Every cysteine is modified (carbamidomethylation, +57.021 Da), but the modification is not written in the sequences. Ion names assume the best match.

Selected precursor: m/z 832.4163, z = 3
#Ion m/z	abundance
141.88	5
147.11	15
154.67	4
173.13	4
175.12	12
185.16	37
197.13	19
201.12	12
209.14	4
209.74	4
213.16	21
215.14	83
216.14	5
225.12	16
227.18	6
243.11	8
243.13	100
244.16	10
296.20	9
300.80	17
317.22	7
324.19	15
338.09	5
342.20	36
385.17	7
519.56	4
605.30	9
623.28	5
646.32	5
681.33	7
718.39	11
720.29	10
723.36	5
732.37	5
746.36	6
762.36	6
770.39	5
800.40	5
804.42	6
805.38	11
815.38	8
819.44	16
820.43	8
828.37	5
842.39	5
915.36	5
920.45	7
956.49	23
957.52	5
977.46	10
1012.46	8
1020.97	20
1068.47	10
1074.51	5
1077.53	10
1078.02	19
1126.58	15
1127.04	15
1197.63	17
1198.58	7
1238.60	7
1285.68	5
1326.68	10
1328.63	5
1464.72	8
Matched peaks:
243.13 b2
215.14 a2
185.16 int LV-CO
342.20 b3
956.49 y8
213.16 int LV
1020.97 y18++
1197.63 y11
819.44 y7
225.12 b2-H2O
147.11 y1
1126.58 y10
324.19 b3-H2O
1127.04 y20++
201.12 int LS
718.39 y6
1077.53 y19++
977.46 y17++
1326.68 y12
605.30 y5
1012.46 y18-NH3++
317.22 y3
920.45 y16++
732.37 y13++
770.39 b14++
723.36 y13-H2O++
173.13 int LS-CO
Shortlist:
1. ELVLSNNDFHEAGIHTLCQGLK [99%]
Elemental formula: C108H171N31O35S
Share of listed intensity explained: 65%
Bond coverage: 15 of 21
From protein: Ribonuclease inhibitor (Rnh1, P29315)
Location: 169-190
Species: Rattus norvegicus
Precursor neutral mass: 2494.227 Da
Order not shown by the fragments: E1-L2, N7-F9, G13-I14, C18-Q19, G20-L21

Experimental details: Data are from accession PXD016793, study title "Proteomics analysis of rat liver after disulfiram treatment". Sample: Rattus norvegicus. The sample: strain: Sprague-Dawley; material: liver; treatment: none (standard diet alone); dose: 0 mg/kg body weight; medium: standard diet; time: 12 weeks. The digestion used trypsin. Instrument: Q Exactive, HCD.